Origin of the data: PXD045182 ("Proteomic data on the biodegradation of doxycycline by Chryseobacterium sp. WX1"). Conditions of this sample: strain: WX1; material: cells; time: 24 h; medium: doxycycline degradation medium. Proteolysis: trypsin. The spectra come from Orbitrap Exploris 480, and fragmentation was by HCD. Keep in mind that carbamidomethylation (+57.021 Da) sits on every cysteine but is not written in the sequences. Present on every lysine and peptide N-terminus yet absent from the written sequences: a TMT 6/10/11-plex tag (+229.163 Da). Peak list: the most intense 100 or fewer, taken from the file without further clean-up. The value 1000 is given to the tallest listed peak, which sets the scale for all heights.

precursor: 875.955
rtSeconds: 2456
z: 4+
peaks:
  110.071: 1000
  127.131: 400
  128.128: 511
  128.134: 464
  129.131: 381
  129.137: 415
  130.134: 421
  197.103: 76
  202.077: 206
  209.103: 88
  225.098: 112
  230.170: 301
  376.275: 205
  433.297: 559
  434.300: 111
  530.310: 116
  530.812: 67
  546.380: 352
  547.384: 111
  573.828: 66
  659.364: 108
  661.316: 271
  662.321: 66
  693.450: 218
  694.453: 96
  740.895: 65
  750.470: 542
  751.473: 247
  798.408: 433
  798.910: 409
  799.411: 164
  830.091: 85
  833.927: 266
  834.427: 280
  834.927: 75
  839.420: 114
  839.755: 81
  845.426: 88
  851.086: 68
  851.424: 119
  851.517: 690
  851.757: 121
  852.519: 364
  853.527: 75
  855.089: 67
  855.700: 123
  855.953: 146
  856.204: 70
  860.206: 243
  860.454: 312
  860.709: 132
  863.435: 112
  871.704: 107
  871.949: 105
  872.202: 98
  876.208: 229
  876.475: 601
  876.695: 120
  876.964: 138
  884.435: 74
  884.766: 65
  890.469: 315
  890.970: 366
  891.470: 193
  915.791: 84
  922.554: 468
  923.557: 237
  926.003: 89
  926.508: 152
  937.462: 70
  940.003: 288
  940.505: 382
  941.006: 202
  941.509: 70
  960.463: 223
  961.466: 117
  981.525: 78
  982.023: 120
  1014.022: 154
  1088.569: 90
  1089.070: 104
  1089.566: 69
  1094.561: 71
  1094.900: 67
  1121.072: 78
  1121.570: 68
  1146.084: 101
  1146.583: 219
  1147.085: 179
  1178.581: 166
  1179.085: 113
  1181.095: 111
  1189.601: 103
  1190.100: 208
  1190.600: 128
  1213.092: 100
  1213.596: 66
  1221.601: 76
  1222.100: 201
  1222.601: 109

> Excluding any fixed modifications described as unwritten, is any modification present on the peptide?
Yes, oxidation on M14.

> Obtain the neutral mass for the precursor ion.
3499.791 Da [(m/z − 1.00728) × 4].

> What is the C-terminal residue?
Lysine, K.

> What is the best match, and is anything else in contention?
  GVCDLADKYDALVM[Oxidation]VDDSHATGFIGK (0.99)

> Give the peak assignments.
376.275 y1+; 433.297 y2+; 546.380 y3+; 693.450 y4+; 750.470 y5+; 851.517 y6+; 922.554 y7+; 530.310 y8++; 573.828 y9++; 661.316 b4+; 960.463 b7+; 659.364 b8++; 740.895 b9++; 798.408 b10++; 833.927 b11++; 890.469 b12++; 940.003 b13++; 1221.601 b18++; 1213.092 b18-NH3++; 871.704 precursor-NH3++++; 197.103 SH-CO internal; 209.103 HA internal; 225.098 SH internal; 110.071 H immonium; 230.170 tag ion; 127.131 reporter ion; 128.128 reporter ion; 128.134 reporter ion; 129.131 reporter ion; 129.137 reporter ion; 130.134 reporter ion; 434.300 y2+ isotope; 530.812 y8++ isotope; 547.384 y3+ isotope; 662.321 b4+ isotope; 694.453 y4+ isotope; 751.473 y5+ isotope; 798.910 b10++ isotope; 799.411 b10++ 2nd isotope; 834.427 b11++ isotope; 834.927 b11++ 2nd isotope; 852.519 y6+ isotope; 853.527 y6+ 2nd isotope; 871.949 precursor-NH3++++ isotope; 872.202 precursor-NH3++++ 2nd isotope; 890.970 b12++ isotope; 891.470 b12++ 2nd isotope; 923.557 y7+ isotope; 940.505 b13++ isotope; 941.006 b13++ 2nd isotope; 941.509 b13++ 3rd isotope; 961.466 b7+ isotope; 1213.596 b18-NH3++ isotope; 1222.100 b18++ isotope; 1222.601 b18++ 2nd isotope

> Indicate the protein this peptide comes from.
2-amino-3-ketobutyrate coenzyme A ligase (kbl, A0A0N1KTB3, Chryseobacterium indologenes), residues 195 to 220 (shared; other genes: 1).